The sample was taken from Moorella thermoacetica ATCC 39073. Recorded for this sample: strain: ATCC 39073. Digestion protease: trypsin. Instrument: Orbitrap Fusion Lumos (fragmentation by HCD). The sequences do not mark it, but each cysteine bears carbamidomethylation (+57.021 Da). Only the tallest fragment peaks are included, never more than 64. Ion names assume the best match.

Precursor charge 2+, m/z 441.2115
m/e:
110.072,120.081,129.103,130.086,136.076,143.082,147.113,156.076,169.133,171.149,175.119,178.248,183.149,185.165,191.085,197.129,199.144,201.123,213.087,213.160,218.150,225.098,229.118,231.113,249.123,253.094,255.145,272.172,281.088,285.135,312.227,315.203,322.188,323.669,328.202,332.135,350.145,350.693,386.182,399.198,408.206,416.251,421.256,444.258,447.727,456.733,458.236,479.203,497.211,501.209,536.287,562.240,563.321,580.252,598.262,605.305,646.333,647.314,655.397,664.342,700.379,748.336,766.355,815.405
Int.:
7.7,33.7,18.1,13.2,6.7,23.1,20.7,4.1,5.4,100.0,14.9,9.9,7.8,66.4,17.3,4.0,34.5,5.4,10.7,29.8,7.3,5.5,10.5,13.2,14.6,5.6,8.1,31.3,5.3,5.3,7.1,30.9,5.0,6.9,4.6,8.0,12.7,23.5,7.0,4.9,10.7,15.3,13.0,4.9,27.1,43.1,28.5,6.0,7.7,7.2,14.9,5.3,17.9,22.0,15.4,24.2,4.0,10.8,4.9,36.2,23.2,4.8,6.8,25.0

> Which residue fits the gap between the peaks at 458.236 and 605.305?
That is a gap of 147.069, so it matches phenylalanine (F) (residue mass 147.068).

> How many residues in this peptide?
Its length is 7 residues.

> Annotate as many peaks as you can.
175.119 = y1+ +R; 272.172 = y2+ +P; 458.236 = y4+ +GE; 605.305 = y5+ +F; 255.145 = y2-NH3+; 249.123 = a2+; 120.081 = imm. F

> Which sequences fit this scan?
EFFGEPR (strong, 95%)
Looks chimeric with: VVLVPDHFTPAK, charge 3, m/z 441.59; its peaks: 147.113 = y1+; 199.144 = b2+; 218.150 = y2+; 312.227 = b3+; 315.203 = y3+; 416.251 = y4+; 563.321 = y5+; 700.379 = y6+; 815.405 = y7+